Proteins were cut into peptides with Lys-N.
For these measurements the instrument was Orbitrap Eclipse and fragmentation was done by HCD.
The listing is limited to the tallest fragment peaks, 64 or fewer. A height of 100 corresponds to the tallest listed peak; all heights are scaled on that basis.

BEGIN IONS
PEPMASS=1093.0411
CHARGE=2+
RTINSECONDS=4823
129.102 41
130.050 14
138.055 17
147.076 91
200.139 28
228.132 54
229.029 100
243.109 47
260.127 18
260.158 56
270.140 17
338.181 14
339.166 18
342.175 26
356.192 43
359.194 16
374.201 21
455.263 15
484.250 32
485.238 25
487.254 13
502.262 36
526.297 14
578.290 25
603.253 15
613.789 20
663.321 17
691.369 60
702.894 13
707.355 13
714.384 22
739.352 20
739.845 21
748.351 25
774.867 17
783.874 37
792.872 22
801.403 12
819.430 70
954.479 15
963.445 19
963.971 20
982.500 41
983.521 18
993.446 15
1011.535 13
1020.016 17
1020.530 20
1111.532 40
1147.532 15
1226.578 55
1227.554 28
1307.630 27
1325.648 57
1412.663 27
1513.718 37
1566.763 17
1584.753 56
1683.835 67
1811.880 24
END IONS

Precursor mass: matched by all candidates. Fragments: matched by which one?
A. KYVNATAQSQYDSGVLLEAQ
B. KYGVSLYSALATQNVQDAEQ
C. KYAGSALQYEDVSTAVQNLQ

C

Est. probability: 99%
Peak identities: 147.08 is y1; 819.43 is b8; 1683.84 is b16; 691.37 is b7; 1325.65 is b12; 260.16 is y2; 1584.75 is b15; 1226.58 is b11; 228.13 is int VQ; 243.11 is int QN; 356.19 is y3-18; 982.50 is b9; 1111.53 is b10; 783.87 is b15-18^2; 1513.72 is b14; 502.26 is y4; 484.25 is y4-18; 200.14 is int VQ-28; 1412.66 is b13; 1307.63 is b12-18; 342.18 is int VQN; 485.24 is y4-17; 748.35 is b14-18^2; 578.29 is b6; 1811.88 is b17; 792.87 is b15^2; 374.20 is y3; 613.79 is b11^2; 1020.02 is b19^2; 1566.76 is b15-18; 663.32 is b12^2; 359.19 is int VSTA; 954.48 is b18-18^2; 455.26 is int VQNL; 130.05 is y1-17